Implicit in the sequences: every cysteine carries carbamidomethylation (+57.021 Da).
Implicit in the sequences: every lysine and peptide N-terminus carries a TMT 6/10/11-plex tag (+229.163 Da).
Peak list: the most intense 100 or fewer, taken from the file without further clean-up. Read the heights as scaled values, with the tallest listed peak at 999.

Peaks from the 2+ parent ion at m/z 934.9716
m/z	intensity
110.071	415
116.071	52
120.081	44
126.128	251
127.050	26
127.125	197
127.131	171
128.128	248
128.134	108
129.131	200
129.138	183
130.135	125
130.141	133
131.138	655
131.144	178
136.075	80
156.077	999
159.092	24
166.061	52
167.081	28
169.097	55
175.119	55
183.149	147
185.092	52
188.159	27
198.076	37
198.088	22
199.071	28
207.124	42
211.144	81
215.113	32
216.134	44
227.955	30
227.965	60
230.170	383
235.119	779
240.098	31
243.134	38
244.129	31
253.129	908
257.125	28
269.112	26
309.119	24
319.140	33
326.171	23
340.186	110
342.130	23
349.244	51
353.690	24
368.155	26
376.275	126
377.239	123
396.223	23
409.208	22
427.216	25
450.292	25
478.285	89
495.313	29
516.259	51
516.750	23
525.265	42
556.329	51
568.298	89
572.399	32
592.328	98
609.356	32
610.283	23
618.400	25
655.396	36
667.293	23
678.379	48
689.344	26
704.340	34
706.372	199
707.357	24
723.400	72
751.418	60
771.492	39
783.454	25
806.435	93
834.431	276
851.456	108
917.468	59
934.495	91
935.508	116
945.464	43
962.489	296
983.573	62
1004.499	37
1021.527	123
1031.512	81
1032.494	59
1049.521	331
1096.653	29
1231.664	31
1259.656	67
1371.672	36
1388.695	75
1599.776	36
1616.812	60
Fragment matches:
y1 +H 156.08
y2 +P 253.13
y3 +D 368.16
y5 +EL 610.28
b1 +F 377.24
b2 +T 478.29
b3 +N 592.33
b4 +N 706.37
b5 +Q 834.43
b6 +Q 962.49
b7 +S 1049.52
b9 +PL 1259.66
b10 +E 1388.70
b12 +LD 1616.81
y2-H2O 235.12
b4-NH3 689.34
b6-NH3 945.46
b7-H2O 1031.51
b7-NH3 1032.49
b10-NH3 1371.67
b12-NH3 1599.78
a1 349.24
a2 450.29
a4 678.38
a5 806.44
a6 934.50
a7 1021.53
a9 1231.66
int SP-H2O 167.08
int PL-CO 183.15
int SP 185.09
int PL 211.14
int LE 243.13
int QQ 257.13
int LDP 326.17
int PLE 340.19
int SPLE 427.22
int PLELD 568.30
imm. H 110.07
imm. F 120.08
intact tag 230.17
reporter ion 126.13
reporter ion 127.13
reporter ion 127.13
reporter ion 128.13
reporter ion 128.13
reporter ion 129.13
reporter ion 129.14
reporter ion 130.14
reporter ion 130.14
reporter ion 131.14
reporter ion 131.14
Suggested sequence: FTNNQQSPLELDPH (near certain)
Modifications: only the fixed ones
Elemental formula: C79[13C]4H126N21[15N]O27
Precursor mass error: +1.0 ppm
Cleavages seen: 12 of 13
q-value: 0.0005
Source protein: Glutactin (Glt, P33438)
Protein positions: 565-578
Taxon: Drosophila melanogaster
Peptide ends: one end was not made by the enzyme
Residues the ladder does not order: P8-L9

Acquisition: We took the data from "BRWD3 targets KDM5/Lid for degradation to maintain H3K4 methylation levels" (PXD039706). Sample from Drosophila melanogaster. The sample: material: embryos; time: 18-24 h after egg laying; extract: anti-HA immunoprecipitation; mixed conditions: BRWD3-HA IP and Oregon-R control IP, 3 replicates each. Cleavage enzyme: trypsin. Spectra were acquired by HCD fragmentation; the instrument was Orbitrap Fusion.